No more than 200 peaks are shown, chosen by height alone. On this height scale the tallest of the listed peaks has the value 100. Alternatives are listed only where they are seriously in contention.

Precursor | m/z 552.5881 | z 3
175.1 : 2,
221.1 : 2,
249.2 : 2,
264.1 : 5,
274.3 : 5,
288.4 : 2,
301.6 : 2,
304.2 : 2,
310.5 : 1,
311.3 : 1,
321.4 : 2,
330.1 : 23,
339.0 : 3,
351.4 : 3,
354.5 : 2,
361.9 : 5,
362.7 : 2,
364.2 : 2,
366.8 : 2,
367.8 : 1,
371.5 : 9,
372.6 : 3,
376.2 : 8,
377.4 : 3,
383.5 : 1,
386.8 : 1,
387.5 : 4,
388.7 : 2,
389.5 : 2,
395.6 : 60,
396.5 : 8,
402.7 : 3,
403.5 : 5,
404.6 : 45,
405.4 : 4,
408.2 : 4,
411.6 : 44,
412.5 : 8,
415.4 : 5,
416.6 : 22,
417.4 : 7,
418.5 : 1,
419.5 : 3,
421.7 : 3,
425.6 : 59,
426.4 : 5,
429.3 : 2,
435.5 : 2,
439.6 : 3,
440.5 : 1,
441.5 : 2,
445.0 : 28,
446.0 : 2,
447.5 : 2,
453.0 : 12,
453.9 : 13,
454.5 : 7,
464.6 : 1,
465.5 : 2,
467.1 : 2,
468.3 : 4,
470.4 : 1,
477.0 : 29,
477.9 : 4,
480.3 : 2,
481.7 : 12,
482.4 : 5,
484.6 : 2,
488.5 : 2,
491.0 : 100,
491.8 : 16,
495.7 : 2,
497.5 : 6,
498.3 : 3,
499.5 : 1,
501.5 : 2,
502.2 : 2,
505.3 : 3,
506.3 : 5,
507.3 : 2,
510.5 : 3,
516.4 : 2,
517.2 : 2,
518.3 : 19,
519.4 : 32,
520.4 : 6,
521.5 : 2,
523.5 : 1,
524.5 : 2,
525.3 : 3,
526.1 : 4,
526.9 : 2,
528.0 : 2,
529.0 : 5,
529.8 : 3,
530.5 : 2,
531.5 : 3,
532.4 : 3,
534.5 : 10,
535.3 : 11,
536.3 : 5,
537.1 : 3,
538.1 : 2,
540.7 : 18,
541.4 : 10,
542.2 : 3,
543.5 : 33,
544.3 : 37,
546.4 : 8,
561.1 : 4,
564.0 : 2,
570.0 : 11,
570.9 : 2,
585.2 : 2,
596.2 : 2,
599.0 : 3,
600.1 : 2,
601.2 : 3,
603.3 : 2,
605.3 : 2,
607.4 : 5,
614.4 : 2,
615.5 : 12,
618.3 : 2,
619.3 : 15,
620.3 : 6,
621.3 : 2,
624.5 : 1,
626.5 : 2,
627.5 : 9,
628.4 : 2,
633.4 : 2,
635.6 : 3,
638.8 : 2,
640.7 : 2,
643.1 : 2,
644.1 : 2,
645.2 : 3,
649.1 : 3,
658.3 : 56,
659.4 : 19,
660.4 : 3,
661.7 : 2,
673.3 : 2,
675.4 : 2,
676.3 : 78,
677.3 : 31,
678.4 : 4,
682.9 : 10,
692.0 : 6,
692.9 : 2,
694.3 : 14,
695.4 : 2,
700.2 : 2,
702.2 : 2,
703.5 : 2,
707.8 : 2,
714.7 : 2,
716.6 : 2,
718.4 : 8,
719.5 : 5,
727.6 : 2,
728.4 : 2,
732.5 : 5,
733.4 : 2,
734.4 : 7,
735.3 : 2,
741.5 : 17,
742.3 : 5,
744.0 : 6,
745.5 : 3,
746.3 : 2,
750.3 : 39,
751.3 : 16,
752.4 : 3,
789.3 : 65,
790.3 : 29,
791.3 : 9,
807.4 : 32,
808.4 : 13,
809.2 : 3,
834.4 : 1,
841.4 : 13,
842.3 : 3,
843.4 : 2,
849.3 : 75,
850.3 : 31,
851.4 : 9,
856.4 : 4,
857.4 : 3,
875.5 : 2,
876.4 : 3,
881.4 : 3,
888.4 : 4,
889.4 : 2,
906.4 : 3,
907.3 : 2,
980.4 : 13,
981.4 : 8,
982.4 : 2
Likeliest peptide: MREEGFVMGTDEVR (0.99)
Calculated mass: 1654.7443 Da; Matched intensity: 45%; Backbone bonds with an ion: 8 of 13; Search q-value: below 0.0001; Stretches of unproven order: M1-G5, E12-V13
Fragment matches:
175.1: y1
404.6: y7²⁺
425.6: b7²⁺
453.9: y8²⁺
481.7: b8-H2O²⁺
491.0: b8²⁺
518.3: y4
519.4: b9²⁺
570.0: b10²⁺
603.3: b5
619.3: y5
627.5: b11²⁺
658.3: y6-H2O
659.4: y6-H2O+i
676.3: y6
677.3: y6+i
682.9: b12-H2O²⁺
741.5: b13²⁺
750.3: b6
751.3: b6+i
807.4: y7
808.4: y7+i
849.3: b7
850.3: b7+i
906.4: y8
907.3: y8+i
980.4: b8
981.4: b8+i

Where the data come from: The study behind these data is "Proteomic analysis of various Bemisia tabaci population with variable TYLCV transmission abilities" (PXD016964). The specimen is from Bemisia tabaci. Conditions of this sample: material: whole adult insects; medium: cotton seedlings. Proteins were digested with trypsin. Measured on LTQ Orbitrap Velos. Expect fragment mass errors of up to 0.5 m/z.